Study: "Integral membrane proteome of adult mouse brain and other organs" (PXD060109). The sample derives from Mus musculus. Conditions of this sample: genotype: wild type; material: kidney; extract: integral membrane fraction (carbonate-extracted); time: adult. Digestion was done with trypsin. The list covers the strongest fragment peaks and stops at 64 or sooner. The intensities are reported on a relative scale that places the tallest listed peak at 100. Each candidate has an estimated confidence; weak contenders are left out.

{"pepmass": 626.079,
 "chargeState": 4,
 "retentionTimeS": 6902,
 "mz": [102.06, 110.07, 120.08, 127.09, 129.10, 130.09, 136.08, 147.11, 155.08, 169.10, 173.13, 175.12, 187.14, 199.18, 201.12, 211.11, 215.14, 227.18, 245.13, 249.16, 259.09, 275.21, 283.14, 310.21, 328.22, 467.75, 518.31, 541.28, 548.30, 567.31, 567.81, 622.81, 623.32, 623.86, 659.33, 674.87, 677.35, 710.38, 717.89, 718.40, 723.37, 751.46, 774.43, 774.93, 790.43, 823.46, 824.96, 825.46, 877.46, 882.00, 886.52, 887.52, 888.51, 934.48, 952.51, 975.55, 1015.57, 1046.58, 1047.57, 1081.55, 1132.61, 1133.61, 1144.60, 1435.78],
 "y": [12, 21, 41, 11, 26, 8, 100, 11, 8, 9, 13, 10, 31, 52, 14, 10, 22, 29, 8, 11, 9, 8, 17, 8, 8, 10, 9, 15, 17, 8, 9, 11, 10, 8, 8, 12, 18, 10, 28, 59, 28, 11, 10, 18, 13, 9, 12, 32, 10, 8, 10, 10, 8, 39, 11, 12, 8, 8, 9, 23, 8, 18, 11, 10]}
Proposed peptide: GPLLHISPAEELYFGSIESGEKK
Conf.: near certain, 99%
Molecular formula: C114H177N27O36
Matched intensity: 43%
Source protein: Motile sperm domain-containing protein 2 (Mospd2, Q9CWP6)
Position in protein: 325-347
Species: Mus musculus
Residues whose order the peaks leave open: G1-P2, L3-H5, I6-A9, S19-E21
Peak labels: 147.11 y1, 275.21 y2, 548.30 y5, 677.35 y6, 790.43 y7, 877.46 y8, 934.48 y9, 467.75 y9^2, 1081.55 y10, 541.28 y10^2, 622.81 y11^2, 155.08 b2, 518.31 b5, 886.52 b9, 1015.57 b10, 1144.60 b11, 129.10 y1-H2O, 130.09 y1-NH3, 659.33 y6-H2O, 127.09 a2, 102.06 imm(E), 110.07 imm(H), 120.08 imm(F), 136.08 imm(Y), 887.52 b9 isotope